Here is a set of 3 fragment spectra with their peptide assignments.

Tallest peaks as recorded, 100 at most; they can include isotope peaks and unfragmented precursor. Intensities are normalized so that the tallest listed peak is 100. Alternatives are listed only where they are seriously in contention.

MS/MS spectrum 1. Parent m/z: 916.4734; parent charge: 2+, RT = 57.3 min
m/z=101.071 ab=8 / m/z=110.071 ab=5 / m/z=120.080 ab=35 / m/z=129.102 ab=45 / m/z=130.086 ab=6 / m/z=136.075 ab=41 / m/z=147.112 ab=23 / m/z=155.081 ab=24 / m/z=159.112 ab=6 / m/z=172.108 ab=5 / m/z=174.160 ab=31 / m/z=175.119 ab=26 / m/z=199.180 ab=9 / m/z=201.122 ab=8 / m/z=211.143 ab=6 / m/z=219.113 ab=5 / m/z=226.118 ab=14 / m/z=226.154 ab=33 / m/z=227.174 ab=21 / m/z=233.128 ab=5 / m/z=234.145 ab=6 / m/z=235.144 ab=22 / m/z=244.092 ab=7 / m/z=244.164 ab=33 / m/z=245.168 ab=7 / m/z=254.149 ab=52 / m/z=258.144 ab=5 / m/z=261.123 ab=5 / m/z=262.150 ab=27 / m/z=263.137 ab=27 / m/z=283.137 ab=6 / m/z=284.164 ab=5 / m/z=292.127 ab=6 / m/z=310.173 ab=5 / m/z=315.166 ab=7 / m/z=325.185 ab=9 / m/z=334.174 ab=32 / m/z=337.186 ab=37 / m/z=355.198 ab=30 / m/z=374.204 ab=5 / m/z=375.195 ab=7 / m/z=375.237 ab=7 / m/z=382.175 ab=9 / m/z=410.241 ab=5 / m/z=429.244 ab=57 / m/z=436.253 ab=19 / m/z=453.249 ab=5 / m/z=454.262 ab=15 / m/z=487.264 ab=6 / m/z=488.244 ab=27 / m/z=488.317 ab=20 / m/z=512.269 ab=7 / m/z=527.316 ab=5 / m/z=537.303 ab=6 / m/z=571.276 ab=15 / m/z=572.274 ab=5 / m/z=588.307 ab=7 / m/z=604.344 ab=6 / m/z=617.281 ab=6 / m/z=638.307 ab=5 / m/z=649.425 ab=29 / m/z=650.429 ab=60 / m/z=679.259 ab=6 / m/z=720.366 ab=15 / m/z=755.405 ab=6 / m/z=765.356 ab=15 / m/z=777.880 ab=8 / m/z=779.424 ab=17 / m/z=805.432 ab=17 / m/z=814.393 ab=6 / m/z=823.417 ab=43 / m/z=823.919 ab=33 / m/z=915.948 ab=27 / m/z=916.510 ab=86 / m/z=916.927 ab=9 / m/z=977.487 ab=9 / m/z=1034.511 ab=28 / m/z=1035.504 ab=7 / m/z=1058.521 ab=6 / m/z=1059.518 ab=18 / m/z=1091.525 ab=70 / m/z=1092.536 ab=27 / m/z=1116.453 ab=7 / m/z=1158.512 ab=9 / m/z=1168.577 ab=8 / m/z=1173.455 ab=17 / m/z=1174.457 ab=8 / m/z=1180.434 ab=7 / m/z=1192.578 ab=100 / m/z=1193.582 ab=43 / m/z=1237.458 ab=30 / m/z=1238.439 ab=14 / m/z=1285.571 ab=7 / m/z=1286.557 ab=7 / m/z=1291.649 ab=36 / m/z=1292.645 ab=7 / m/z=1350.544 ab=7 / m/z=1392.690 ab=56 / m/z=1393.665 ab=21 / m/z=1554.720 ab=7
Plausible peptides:
  SVPGVTVTGGGDTTDISIR, 99%
Formula: C76H130N22O30
Monoisotopic mass: 1830.9323 Da
Backbone bonds with an ion: 12 of 18
Precursor neutral mass: 1830.932 Da
Fragment ions: 175.119 y1 | 375.237 y3 | 488.317 y4 | 805.432 y7 | 977.487 y9 | 1034.511 y10 | 1091.525 y11 | 1192.578 y12 | 1291.649 y13 | 1392.690 y14 | 823.417 y17 2+ | 284.164 b3 | 159.112 a2 | 254.149 int VPG | 258.144 int GVT | 315.166 int VTGG | 355.198 int PGVT | 454.262 int PGVTV | 823.919 y17 2+ M+1 | 1092.536 y11 M+1 | 1193.582 y12 M+1 | 1292.645 y13 M+1

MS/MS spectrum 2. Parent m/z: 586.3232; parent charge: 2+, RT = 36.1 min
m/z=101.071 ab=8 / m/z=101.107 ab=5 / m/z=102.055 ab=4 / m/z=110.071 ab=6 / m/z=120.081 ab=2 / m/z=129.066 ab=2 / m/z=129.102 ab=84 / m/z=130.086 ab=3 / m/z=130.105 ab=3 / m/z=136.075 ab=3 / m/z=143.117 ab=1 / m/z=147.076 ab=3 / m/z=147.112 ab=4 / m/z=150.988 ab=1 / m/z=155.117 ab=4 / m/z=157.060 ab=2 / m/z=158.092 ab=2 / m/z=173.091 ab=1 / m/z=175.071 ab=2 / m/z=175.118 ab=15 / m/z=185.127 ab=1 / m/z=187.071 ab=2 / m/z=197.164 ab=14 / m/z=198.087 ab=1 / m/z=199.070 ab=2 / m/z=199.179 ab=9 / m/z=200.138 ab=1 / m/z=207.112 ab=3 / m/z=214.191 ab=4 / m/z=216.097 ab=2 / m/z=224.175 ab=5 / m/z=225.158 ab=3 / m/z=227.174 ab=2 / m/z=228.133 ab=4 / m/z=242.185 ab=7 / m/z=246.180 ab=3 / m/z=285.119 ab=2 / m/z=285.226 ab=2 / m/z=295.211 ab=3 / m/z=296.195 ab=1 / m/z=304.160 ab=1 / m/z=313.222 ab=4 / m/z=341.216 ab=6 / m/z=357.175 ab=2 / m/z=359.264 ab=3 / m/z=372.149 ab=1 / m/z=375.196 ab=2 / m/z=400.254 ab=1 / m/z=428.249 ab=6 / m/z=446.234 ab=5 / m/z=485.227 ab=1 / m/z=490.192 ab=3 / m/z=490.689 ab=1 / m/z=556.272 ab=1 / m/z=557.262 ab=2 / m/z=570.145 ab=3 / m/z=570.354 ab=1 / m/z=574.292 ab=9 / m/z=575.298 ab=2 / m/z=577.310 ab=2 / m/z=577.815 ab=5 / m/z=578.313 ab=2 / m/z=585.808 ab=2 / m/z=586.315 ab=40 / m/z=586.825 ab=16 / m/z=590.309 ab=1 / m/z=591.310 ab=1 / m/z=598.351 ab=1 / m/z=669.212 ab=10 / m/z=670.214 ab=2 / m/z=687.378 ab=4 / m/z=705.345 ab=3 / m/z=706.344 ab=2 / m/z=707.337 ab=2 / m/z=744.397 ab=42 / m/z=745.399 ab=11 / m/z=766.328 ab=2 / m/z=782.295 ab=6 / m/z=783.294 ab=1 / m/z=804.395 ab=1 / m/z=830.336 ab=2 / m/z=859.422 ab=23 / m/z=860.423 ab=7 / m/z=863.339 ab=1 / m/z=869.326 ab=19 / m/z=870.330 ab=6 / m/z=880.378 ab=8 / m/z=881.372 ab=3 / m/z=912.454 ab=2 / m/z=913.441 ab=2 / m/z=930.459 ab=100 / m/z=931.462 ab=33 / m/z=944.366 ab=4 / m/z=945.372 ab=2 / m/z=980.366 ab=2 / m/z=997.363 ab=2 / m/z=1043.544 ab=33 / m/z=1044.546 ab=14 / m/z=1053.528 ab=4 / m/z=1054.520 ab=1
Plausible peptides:
  KIADGLQAAER, 99%
Formula: C49H86N16O17
Monoisotopic mass: 1170.6357 Da
Backbone bonds with an ion: 10 of 10
Precursor neutral mass: 1170.632 Da
Fragment ions: 175.118 y1 | 304.160 y2 | 375.196 y3 | 446.234 y4 | 574.292 y5 | 687.378 y6 | 744.397 y7 | 859.422 y8 | 930.459 y9 | 1043.544 y10 | 242.185 b2 | 313.222 b3 | 428.249 b4 | 598.351 b6 | 158.092 y1-NH3 | 557.262 y5-NH3 | 912.454 y9-H2O | 913.441 y9-NH3 | 224.175 b2-H2O | 225.158 b2-NH3 | 295.211 b3-H2O | 296.195 b3-NH3 | 101.107 a1 | 214.191 a2 | 285.226 a3 | 400.254 a4 | 570.354 a6 | 577.815 p-NH3 2+ | 185.127 int IA | 187.071 int AD | 357.175 int IADG | 101.071 immonium Q | 102.055 immonium E | 575.298 y5 M+1 | 578.313 p-NH3 2+ M+1 | 745.399 y7 M+1 | 860.423 y8 M+1 | 931.462 y9 M+1 | 1044.546 y10 M+1

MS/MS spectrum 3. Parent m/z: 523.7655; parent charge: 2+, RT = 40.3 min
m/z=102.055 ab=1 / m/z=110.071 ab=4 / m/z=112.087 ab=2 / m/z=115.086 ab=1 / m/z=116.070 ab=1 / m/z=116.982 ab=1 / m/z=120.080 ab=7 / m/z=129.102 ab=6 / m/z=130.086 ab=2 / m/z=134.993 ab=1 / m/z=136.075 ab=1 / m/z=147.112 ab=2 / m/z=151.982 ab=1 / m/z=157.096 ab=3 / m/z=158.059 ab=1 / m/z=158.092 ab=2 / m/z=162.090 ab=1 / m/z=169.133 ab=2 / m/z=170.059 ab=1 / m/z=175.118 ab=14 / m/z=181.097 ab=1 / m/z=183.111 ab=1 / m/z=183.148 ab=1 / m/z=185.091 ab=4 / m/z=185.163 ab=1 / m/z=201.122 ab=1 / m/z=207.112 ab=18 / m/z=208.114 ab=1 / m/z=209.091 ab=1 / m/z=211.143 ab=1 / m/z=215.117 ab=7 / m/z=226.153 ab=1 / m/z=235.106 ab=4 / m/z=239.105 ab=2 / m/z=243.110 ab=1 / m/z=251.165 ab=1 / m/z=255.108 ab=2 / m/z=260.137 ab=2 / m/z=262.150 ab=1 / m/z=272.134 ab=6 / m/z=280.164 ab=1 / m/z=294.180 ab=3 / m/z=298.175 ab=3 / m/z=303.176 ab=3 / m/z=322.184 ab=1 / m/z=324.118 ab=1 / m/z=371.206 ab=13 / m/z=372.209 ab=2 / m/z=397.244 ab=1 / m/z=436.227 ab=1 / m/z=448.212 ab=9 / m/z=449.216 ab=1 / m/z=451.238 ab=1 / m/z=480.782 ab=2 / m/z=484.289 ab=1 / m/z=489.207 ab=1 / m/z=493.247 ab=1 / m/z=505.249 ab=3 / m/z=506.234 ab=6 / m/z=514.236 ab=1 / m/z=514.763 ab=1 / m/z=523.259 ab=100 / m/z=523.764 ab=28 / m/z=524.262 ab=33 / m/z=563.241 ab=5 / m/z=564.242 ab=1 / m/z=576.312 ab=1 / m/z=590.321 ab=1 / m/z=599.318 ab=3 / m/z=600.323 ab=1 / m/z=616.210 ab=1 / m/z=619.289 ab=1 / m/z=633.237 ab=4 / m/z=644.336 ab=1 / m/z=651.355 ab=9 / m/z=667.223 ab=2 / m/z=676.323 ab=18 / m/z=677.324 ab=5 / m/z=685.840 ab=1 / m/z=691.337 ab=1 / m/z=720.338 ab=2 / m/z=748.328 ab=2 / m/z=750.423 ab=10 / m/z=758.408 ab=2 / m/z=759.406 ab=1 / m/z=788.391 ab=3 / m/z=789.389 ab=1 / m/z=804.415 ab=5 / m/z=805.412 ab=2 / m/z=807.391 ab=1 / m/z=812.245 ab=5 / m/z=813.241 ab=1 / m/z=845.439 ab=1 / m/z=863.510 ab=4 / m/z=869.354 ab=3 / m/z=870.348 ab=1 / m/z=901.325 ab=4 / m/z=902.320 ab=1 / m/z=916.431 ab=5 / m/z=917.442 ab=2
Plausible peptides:
  GGAGLVSGADSR, 90%
Formula: C41H71N15O17
Monoisotopic mass: 1045.5152 Da
Backbone bonds with an ion: 5 of 11
Precursor neutral mass: 1045.516 Da
Fragment ions: 175.118 y1 | 262.150 y2 | 448.212 y4 | 691.337 y7 | 804.415 y8 | 243.110 b4 | 599.318 b8 | 158.092 a3 | 514.763 p-H2O 2+ | 523.764 p 2+ | 112.087 immonium R-NH3 | 449.216 y4 M+1 | 524.262 p 2+ M+1 | 600.323 b8 M+1 | 805.412 y8 M+1

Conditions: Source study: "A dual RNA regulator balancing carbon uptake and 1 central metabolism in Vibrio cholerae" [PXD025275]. The sample analysed here came from Vibrio cholerae O1 biovar El Tor str. N16961. Enzyme: trypsin. The mass spectrometer used was Q Exactive Plus, with HCD as the fragmentation method.